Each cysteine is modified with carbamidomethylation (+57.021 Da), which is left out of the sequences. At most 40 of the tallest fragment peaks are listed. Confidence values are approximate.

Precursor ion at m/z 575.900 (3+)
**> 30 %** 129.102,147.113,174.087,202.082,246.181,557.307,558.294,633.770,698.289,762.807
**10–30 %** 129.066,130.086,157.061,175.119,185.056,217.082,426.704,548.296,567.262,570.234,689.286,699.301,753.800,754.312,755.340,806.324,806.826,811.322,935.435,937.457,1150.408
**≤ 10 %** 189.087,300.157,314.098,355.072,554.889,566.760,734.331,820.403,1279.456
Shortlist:
#1 NSQ(+0.98)EDSEDSEDKDVK - high
Modified residues: deamidation on Q3; Calculated mass: 1724.6861 Da; From protein: Nuclear ubiquitous casein and cyclin-dependent kinase substrate 1 (NUCKS1, Q9H1E3)
Annotated peaks:
246.181: y(2)
129.102: y(1)-18
147.113: y(1)
698.289: y(12)^2
202.082: b(2)
174.087: a(2)
633.770: y(11)^2
762.807: y(13)^2
753.800: y(13)-18^2
806.826: y(14)^2 iso1
689.286: y(12)-18^2
806.324: y(14)^2
217.082: int SQ(+0.98)
130.086: y(1)-17
935.435: y(8)
185.056: b(2)-17
820.403: y(7)
314.098: b(3)-17
189.087: int SQ(+0.98)-28

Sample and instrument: Biological source: Homo sapiens. Conditions of this sample: material: glioblastoma cell line cells. Fragmentation mode: HCD.